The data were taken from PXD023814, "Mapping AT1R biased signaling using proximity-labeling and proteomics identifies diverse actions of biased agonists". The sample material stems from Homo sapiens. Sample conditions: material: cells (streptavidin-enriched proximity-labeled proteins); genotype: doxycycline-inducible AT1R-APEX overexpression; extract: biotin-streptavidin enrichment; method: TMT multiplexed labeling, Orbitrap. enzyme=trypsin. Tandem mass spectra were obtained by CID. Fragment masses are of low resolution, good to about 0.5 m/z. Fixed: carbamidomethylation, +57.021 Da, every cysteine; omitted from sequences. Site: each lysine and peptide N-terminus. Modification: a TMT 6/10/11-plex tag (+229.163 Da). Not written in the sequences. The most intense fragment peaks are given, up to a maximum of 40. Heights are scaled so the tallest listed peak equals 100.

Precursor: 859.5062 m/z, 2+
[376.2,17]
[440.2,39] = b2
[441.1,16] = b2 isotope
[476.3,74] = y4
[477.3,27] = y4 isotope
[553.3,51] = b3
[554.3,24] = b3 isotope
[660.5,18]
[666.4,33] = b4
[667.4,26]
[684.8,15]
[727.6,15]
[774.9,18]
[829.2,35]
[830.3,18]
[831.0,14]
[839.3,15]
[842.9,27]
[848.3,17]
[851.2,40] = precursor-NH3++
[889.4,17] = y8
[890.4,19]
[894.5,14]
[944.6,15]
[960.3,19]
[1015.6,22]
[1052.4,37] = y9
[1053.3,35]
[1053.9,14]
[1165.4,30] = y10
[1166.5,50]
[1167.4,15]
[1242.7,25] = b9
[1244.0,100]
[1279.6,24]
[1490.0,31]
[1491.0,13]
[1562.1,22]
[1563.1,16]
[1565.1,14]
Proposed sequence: PLIIYNAIDSLTR
Estimated probability: 0.65
Precursor neutral mass: 1716.998 Da